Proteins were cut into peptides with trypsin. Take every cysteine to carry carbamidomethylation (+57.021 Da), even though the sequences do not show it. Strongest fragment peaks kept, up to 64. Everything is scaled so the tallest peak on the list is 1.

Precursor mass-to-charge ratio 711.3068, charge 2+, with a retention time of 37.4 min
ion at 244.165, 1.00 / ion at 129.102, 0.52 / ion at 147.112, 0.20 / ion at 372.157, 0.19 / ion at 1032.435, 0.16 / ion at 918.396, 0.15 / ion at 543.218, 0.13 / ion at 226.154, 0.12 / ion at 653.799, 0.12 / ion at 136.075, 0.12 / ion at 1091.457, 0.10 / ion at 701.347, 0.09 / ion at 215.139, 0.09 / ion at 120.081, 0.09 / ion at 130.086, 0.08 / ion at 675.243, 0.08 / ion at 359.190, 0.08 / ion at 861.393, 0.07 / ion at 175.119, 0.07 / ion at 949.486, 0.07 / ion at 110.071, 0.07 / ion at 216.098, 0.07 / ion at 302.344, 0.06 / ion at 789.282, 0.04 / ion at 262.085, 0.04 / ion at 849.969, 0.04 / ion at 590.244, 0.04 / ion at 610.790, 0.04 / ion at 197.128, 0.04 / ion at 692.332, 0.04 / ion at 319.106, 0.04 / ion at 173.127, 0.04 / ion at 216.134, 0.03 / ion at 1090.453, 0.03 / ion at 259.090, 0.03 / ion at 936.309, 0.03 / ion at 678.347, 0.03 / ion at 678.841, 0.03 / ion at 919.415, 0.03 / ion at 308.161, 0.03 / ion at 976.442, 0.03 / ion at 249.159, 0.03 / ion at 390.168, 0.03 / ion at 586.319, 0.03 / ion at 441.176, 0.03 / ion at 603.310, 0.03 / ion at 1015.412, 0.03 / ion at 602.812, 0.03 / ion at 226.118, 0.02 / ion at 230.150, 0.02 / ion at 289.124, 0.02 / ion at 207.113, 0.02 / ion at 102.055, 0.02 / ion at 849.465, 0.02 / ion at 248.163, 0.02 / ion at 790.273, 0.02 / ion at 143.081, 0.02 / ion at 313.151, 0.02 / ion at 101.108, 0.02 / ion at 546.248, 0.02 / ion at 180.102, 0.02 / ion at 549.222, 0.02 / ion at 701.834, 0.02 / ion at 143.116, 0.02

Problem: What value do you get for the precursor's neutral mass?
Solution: It is 1420.599 Da, since (m/z − 1.00728) × 2 gives that value.

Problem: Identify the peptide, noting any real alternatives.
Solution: {"ELM[+15.9949]NGCDNLDPK": "very strong"}

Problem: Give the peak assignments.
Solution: {"K immonium": 101.108, "a1": 102.055, "y1-H2O": 129.102, "y1-NH3": 130.086, "y1": 147.112, "a2": 215.139, "y2-H2O": 226.154, "y2": 244.165, "internal-M[+15.9949]N": 262.085, "internal-M[+15.9949]NG": 319.106, "y3": 359.190, "b3-H2O": 372.157, "b3": 390.168, "b5-H2O": 543.218, "y5": 586.319, "y10++": 590.244, "y6": 701.347, "y8": 918.396, "y9-NH3": 1015.412, "y9": 1032.435}

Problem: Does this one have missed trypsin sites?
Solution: Missed sites: 0.